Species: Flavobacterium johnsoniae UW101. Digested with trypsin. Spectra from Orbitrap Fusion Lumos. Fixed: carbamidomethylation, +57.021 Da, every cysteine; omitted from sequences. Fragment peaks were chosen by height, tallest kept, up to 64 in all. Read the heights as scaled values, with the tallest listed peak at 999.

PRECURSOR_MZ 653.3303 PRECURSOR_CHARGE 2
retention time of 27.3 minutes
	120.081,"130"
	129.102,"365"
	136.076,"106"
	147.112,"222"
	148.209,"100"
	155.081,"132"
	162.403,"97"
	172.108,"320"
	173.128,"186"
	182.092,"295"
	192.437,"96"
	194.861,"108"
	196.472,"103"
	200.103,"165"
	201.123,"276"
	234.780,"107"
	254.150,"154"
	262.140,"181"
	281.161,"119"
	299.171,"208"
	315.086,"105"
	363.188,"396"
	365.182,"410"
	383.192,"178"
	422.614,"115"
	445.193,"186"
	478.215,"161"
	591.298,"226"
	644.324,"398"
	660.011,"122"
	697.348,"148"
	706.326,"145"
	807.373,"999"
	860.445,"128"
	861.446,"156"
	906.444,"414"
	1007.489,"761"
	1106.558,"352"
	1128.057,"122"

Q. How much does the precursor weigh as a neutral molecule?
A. 1304.646 Da, obtained as 2 × (m/z − 1.00728).

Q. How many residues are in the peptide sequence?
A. The peptide has 12 residues.

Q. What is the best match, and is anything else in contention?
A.
* QAVTVTDLDTDK [near certain]

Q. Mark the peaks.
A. 147.112 is y1, 262.140 is y2, 363.188 is y3, 478.215 is y4, 591.298 is y5, 706.326 is y6, 807.373 is y7, 906.444 is y8, 1007.489 is y9, 1106.558 is y10, 200.103 is b2, 299.171 is b3, 129.102 is y1-H2O, 182.092 is b2-H2O, 281.161 is b3-H2O, 383.192 is b4-NH3, 697.348 is b7-H2O, 172.108 is a2, 644.324 is p-H2O 2+, 173.128 is int VT-CO, 201.123 is int VT, 445.193 is int TDLD

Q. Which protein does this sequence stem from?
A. Hypothetical lipoprotein (Fjoh_3502, A5FE60), residues 56 to 67.

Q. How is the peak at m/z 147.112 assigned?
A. m/z 147.112 is y1: the last residue (K), charge 1+.